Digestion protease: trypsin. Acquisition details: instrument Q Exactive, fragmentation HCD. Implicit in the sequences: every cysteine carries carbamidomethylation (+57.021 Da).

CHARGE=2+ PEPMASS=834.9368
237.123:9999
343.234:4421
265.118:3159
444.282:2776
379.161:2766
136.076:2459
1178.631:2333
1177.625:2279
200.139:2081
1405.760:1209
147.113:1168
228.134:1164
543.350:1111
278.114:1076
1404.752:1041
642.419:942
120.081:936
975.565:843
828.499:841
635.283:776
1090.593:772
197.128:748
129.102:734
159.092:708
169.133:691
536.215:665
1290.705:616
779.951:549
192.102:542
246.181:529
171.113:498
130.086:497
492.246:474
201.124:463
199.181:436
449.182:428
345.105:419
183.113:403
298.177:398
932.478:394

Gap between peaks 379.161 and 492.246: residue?
gap=113.085; residue=leucine or isoleucine (L/I); residue mass=113.084

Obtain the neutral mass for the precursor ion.
With 1.00728 as the proton mass, (m/z − 1.00728) × 2 = 1667.859 Da.

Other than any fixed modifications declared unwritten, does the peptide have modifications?
The answer is no.

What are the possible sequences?
TYNLSDFWVVTPVK - very high

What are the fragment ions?
147.113 [y1+] | 246.181 [y2+] | 343.234 [y3+] | 444.282 [y4+] | 543.350 [y5+] | 642.419 [y6+] | 828.499 [y7+] | 975.565 [y8+] | 1090.593 [y9+] | 1177.625 [y10+] | 1290.705 [y11+] | 1404.752 [y12+] | 265.118 [b2+] | 379.161 [b3+] | 492.246 [b4+] | 129.102 [y1-H2O+] | 130.086 [y1-NH3+] | 237.123 [a2+] | 169.133 [internal PV-CO] | 183.113 [internal LS-H2O] | 197.128 [internal PV] | 200.139 [internal NL-CO] | 201.124 [internal LS] | 228.134 [internal NL] | 278.114 [internal YN] | 298.177 [internal VTP] | 449.182 [internal DFW] | 536.215 [internal SDFW] | 120.081 [imm. F] | 136.076 [imm. Y] | 159.092 [imm. W] | 1178.631 [y10+ isotope] | 1405.760 [y12+ isotope]